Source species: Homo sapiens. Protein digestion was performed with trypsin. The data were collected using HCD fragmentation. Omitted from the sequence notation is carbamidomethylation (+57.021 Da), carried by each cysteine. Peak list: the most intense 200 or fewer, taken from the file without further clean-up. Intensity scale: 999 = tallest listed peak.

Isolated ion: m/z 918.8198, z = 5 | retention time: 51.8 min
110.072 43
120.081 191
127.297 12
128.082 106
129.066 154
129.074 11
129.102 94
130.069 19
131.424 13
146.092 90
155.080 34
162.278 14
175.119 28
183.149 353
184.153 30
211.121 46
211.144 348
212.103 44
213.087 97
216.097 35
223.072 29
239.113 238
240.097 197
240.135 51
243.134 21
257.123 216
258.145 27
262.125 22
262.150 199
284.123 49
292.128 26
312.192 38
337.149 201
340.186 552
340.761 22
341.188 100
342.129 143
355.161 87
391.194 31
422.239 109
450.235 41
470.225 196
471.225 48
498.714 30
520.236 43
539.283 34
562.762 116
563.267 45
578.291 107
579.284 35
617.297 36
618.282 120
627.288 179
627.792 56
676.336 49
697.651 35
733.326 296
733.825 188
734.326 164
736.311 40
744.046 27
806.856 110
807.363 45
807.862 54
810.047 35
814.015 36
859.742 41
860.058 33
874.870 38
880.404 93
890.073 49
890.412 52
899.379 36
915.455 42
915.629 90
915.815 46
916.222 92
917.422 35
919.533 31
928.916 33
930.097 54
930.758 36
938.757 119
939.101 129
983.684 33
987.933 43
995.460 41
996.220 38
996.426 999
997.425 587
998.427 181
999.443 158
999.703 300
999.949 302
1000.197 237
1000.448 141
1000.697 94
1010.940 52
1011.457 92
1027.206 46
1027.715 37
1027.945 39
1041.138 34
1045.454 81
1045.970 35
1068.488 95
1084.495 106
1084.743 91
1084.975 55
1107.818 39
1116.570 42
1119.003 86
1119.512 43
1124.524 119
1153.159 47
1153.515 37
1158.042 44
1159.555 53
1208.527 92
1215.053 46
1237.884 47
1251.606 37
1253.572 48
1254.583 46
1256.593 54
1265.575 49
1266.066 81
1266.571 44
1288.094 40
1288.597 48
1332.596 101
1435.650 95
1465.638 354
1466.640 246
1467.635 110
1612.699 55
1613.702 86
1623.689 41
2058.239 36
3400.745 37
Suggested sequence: QQPLEPGEAALHSDSQDGHQM[+15.9949]ALLNFFFPDEKPYSEEESR
Confidence: 0.90
Runners-up: none close
Mods: oxidation on M21; Chemical formula: C200H293N53O70S; Calculated monoisotopic mass: 4589.0718 Da; Share of listed intensity explained: 67%; Backbone bonds with an ion: 17 of 39; Protein: Ectodysplasin-A (EDA, Q92838); Location: 113-152; Measured neutral mass: 4589.063 Da; Stretches of unproven order: P3-E8, A9-H19, Q20-M21, A22-L24, N25-F26, P29-D30, S35-E36
Fragment annotation: 110.072 imm H; 120.081 imm F; 155.080 internal-PG; 175.119 y1; 183.149 internal-PL-CO; 184.153 internal-PL-CO iso1; 211.144 internal-PL; 213.087 internal-PD; 216.097 internal-SQ; 239.113 b2-H2O; 240.097 b2-NH3; 240.135 internal-EK-H2O; 243.134 internal-LE; 257.123 b2; 258.145 internal-EK; 262.150 y2; 284.123 internal-EPG; 337.149 b3-NH3; 340.186 internal-PLE; 341.188 internal-PLE iso1; 342.129 internal-PDE; 355.161 internal-PGEA; 391.194 y3; 450.235 b4-NH3; 470.225 internal-PDEK; 471.225 internal-PDEK iso1; 498.714 y8++; 520.236 y4; 539.283 internal-PGEAAL; 562.762 y9++; 563.267 y9++ iso1; 578.291 b5-H2O; 579.284 b5-NH3; 618.282 y10-H2O++; 627.288 y10++; 627.792 y10++ iso1; 676.336 b6-NH3; 733.326 y12++; 733.825 y12++ iso1; 734.326 y12++ iso2; 736.311 y6; 806.856 y13++; 807.363 y13++ iso1; 807.862 y13++ iso2; 880.404 y14++; 899.379 y7; 996.426 y8; 997.425 y8 iso1; 998.427 y8 iso2; 999.443 b19++; 999.949 b19++ iso1; 1000.448 b19++ iso2; 1010.940 y16++; 1116.570 b11-H2O; 1124.524 y9; 1159.555 y19++; 1237.884 y32+++; 1253.572 y10; 1254.583 y10 iso1; 1288.094 y21-H2O++; 1288.597 y21-H2O++ iso1; 1465.638 y12; 1466.640 y12 iso1; 1467.635 y12 iso2; 1612.699 y13; 1613.702 y13 iso1